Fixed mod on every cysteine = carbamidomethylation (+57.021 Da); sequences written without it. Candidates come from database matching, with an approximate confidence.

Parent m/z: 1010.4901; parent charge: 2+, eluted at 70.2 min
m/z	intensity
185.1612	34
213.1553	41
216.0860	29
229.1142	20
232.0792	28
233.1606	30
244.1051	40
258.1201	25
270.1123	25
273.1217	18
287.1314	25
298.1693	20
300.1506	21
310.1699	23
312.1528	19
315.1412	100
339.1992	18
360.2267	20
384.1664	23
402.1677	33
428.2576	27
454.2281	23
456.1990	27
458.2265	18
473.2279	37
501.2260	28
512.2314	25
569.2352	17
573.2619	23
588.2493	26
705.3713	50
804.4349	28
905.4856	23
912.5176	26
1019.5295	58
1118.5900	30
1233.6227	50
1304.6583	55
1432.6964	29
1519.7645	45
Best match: WGAWSQADVNTVMNTALR
Est. probability: 0.99
Mods: none
Formula: C88H134N26O27S
Theoretical neutral mass: 2018.9632 Da
Error: +1.2 ppm
Bonds covered: 11 of 17
Protein: Internal virion protein (gp37, A9J7C5)
Measured neutral mass: 2018.966 Da
Peptide ends: one end was not made by the enzyme
Identified fragments: b3 (315.1412) | y9 (1019.5295) | y12 (1304.6583) | y11 (1233.6227) | y6 (705.3713) | y14 (1519.7645) | b2 (244.1051) | a4 (473.2279) | y10 (1118.5900) | y13 (1432.6964) | b4 (501.2260) | y7 (804.4349) | b5 (588.2493) | SQA internal (287.1314) | y8 (905.4856)

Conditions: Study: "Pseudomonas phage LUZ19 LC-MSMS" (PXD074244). This one is from Pseudomonas phage LUZ19. SDT buffer lysis (SDS, DTT, 95°C), FASP trypsin digestion; nanoLC on Acclaim PepMap C18 (100 min gradient) with Impact II QTOF, CaptiveSpray nanoBooster, data-dependent CID MS/MS. The enzyme used for digestion was trypsin. The mass spectrometer used for acquisition was impact II.